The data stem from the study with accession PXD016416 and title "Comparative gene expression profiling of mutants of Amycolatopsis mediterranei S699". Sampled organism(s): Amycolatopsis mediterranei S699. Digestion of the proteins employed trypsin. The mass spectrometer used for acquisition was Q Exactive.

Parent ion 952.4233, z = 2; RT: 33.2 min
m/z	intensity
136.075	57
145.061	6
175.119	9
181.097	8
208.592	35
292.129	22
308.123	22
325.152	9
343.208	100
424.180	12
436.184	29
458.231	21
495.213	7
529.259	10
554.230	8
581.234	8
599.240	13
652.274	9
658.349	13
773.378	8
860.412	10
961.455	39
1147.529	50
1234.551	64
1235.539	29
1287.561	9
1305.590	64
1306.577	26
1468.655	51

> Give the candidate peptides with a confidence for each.
SGYQYASGETSDTVDPAR
Match probability: 99%

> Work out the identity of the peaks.
y3+ 343.208
y13+ 1305.590
y12+ 1234.551
Imm-Y 136.075
y14+ 1468.655
y11+ 1147.529
y9+ 961.455
b4+ 436.184
int. YQ 292.129
b3+ 308.123
y4+ 458.231
b5+ 599.240
y6+ 658.349
y8+ 860.412
b6-H2O+ 652.274
y1+ 175.119
y7+ 773.378
b5-H2O+ 581.234
b2+ 145.061